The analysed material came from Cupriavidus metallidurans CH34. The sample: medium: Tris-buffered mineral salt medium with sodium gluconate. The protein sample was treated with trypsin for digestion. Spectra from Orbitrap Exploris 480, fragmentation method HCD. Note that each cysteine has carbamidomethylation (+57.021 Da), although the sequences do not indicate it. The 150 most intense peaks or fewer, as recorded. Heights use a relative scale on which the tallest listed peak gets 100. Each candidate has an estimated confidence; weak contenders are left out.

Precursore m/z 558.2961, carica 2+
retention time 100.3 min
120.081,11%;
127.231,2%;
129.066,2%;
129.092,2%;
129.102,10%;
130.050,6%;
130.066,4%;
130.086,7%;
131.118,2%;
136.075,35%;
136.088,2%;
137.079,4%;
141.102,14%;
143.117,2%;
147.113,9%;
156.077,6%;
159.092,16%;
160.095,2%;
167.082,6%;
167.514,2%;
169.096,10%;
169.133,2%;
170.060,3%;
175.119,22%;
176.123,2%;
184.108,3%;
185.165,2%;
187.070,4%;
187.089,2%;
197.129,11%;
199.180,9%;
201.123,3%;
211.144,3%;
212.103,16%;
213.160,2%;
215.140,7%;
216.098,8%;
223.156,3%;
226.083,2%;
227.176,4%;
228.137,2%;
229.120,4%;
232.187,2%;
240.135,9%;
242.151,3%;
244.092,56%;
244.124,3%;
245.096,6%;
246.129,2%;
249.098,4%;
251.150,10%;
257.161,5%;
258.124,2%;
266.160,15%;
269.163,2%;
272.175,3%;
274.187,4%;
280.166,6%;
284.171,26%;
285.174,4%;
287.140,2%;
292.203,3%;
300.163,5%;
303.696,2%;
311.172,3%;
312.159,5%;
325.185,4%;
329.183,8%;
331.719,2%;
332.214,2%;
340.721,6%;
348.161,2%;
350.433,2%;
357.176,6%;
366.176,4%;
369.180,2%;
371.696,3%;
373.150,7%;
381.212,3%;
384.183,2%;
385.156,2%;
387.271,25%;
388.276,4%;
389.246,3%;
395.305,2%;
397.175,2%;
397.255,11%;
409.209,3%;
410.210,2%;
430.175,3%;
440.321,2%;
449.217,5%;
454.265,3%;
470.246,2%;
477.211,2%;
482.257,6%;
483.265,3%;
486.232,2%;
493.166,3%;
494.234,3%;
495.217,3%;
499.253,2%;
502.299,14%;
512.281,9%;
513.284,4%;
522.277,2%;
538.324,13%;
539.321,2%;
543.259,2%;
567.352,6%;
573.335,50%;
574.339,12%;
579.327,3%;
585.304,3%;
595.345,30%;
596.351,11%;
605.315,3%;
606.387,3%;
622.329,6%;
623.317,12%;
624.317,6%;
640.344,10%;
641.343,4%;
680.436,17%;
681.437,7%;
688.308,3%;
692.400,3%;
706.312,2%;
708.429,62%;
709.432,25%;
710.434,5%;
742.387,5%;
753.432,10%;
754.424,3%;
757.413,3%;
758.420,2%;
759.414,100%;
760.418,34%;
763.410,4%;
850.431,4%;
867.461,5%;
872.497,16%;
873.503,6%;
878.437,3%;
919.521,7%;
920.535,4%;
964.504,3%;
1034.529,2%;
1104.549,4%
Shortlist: {"GGEIWADLVR": "very high"}
Precursor mass error: +0.5 ppm
Explained intensity: 37%
Backbone bonds with an ion: 7 of 9
Protein: TRAP dicarboxylate transporter, DctP subunit (Rmet_1150, Q1LP90)
Species: Cupriavidus metallidurans
Order not shown by the fragments: G1-E3
Peaks accounted for:
* 759.41 = y6
* 244.09 = b3
* 573.34 = y5
* 760.42 = y6 M+1
* 387.27 = y3
* 175.12 = y1
* 872.50 = y7
* 159.09 = Imm-W
* 502.30 = y4
* 574.34 = y5 M+1
* 216.10 = a3
* 329.18 = a4
* 373.15 = WAD internal
* 873.50 = y7 M+1
* 245.10 = b3 M+1
* 357.18 = b4
* 742.39 = y6-NH3
* 257.16 = y2-NH3
* 388.28 = y3 M+1
* 274.19 = y2
* 371.70 = y6-NH3 2+
* 486.23 = GEIW internal
* 226.08 = b3-H2O
* 543.26 = b5
* 176.12 = y1 M+1
* 160.10 = Imm-W M+1